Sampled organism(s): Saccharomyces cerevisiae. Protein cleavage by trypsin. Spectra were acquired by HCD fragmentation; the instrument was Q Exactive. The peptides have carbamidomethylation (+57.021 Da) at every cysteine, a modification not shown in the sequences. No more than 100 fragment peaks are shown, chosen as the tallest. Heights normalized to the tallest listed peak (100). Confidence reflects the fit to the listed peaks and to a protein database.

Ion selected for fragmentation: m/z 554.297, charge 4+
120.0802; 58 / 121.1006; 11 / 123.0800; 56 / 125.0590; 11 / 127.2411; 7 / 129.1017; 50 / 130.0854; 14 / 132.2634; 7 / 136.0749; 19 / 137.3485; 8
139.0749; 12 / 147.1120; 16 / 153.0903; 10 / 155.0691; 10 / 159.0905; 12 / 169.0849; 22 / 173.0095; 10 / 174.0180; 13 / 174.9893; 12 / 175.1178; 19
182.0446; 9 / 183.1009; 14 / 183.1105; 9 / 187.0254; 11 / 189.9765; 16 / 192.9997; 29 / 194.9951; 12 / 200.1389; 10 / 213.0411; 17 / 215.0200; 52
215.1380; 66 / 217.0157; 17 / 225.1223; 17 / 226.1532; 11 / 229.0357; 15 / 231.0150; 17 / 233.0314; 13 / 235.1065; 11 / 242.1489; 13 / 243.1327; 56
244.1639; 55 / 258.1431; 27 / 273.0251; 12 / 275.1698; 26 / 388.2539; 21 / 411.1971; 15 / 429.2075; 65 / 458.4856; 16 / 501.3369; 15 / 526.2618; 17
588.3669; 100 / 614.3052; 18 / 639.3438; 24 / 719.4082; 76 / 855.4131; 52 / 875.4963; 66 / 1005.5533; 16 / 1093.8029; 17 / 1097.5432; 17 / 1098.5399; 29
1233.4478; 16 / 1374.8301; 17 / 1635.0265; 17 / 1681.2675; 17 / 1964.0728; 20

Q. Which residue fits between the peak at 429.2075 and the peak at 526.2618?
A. They sit 97.0543 apart, and that matches proline (P) (residue mass 97.0528).

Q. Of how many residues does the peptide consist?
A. Number of residues: 20.

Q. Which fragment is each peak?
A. y1 +K (147.1120), y2 +Q (275.1698), y3 +L (388.2539), y4 +L (501.3369), y5 +S (588.3669), y6 +M (719.4082), y8 +GV (875.4963), b4 (429.2075), b5 +P (526.2618), b6 +L (639.3438), b8 +SE (855.4131), b10 +IE (1097.5432), y1-H2O (129.1017), y1-NH3 (130.0854), y2-NH3 (258.1431), b4-H2O (411.1971)

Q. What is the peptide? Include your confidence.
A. KGNEPLSEIEIEGVMSLLQK, 0.99

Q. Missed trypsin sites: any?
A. 1 (after K1).

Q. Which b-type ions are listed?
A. b4, b5, b6, b8 and b10.